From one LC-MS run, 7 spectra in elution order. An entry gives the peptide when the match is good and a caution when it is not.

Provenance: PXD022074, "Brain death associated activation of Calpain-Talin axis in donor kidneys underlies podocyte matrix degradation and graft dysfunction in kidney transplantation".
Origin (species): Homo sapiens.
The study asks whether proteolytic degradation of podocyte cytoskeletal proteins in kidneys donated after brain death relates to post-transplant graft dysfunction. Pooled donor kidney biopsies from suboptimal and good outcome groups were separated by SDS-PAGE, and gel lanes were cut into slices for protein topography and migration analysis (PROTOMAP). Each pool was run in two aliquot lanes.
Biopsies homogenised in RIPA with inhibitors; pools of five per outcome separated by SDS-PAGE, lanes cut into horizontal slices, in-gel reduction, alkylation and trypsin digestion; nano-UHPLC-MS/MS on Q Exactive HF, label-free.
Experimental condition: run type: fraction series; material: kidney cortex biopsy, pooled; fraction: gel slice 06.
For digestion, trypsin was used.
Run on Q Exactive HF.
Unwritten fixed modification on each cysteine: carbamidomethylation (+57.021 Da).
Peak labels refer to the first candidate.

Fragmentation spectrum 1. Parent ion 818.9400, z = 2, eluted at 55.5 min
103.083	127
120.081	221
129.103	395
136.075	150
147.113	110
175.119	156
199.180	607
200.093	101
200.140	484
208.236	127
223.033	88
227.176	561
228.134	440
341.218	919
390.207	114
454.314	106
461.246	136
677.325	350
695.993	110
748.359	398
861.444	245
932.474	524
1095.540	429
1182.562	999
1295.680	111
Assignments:
175.119 y1 +R
390.207 y4 +SAG
461.246 y5 +A
228.134 b3 +AGV
341.218 b4 +I
200.140 a3
Match: AGVISAPQSHARASAGR as its M+1 isotope (0.90)

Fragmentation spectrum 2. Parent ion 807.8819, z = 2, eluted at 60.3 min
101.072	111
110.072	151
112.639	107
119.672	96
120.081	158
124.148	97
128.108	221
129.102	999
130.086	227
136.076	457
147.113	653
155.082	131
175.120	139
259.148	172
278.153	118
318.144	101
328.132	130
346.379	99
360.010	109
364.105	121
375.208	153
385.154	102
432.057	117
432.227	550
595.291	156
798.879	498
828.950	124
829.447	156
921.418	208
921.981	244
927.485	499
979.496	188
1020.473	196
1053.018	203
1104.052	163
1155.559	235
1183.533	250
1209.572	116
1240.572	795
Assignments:
147.113 y1 +K
278.153 y2 +M
375.208 y3 +P
432.227 y4 +G
595.291 y5 +Y
921.418 b7
1020.473 b8 +V
1183.533 b9 +Y
1240.572 b10 +G
129.102 y1-H2O
130.086 y1-NH3
128.108 a1
259.148 a2
1155.559 a9
798.879 prec-H2O²⁺
155.082 internal GP
318.144 internal YGP
120.081 imm(F)
136.076 imm(Y)
Match: [Acetyl]-LMFDRSEVYGPMK (0.85)

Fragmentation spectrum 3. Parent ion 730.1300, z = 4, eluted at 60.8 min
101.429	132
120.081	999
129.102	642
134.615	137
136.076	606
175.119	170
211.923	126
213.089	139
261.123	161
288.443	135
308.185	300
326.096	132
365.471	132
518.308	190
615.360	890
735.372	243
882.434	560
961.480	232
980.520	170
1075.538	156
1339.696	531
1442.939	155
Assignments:
175.119 y1 +R
518.308 y4 +PFV
615.360 y5 +P
308.185 y5²⁺
980.520 y8 +YTT
1339.696 y11 +PYV
961.480 y17²⁺
735.372 b7
882.434 b8 +F
1075.538 b10-NH3
213.089 internal PD
261.123 internal PY
120.081 imm(F)
136.076 imm(Y)
Match: DKSGAYLFLPDGNAKPYVYTTPPFVR as its M+1 isotope (0.85)

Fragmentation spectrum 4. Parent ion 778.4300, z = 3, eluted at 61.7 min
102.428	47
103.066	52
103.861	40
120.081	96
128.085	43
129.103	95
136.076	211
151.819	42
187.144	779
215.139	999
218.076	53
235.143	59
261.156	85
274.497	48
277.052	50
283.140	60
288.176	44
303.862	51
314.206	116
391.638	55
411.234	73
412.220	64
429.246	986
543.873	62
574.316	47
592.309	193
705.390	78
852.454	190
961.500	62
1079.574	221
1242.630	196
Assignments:
187.144 y3²⁺ +ILK
961.500 y18²⁺
215.139 b2 +TI
314.206 b3 +V
129.103 y1-H2O
Match: TIVPGGLADRDGRLQTGDHILK as its M+1 isotope (0.60)

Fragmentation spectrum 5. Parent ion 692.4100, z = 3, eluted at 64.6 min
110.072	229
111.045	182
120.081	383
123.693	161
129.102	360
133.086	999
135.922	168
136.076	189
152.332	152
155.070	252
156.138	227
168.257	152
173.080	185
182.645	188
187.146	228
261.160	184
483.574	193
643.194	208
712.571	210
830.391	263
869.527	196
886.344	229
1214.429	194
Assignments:
187.146 y3²⁺ +ILK
261.160 b4²⁺
129.102 y1-H2O
110.072 imm(H)
120.081 imm(F)
136.076 imm(Y)
Match: KYKTFIQDHLVSLQILK as its M+1 isotope (0.60)

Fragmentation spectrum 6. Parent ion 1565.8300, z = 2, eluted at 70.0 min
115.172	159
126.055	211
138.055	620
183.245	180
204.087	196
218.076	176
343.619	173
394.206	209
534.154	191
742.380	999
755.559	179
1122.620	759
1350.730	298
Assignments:
742.380 y7
1122.620 y11
1350.730 y13 +VE
Match: GPGQVPTATSALSLELQEVEPLGLPQASPSR as its M+1 isotope (0.55)

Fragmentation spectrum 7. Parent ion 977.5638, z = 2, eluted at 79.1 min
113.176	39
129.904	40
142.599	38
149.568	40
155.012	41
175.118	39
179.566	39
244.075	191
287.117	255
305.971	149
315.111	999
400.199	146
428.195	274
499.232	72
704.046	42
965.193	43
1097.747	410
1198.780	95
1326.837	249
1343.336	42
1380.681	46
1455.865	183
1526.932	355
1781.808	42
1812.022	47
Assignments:
175.118 y1 +R
1097.747 y9
1198.780 y10 +T
1326.837 y11 +Q
1455.865 y12 +E
1526.932 y13 +A
244.075 b2 +[Delta:H(2)C(2)]-CG
315.111 b3 +A
428.195 b4 +I
499.232 b5 +A
287.117 a3
400.199 a4
Match: [Delta:H(2)C(2)]-CGAIAEQTPILLLFLLR (0.85)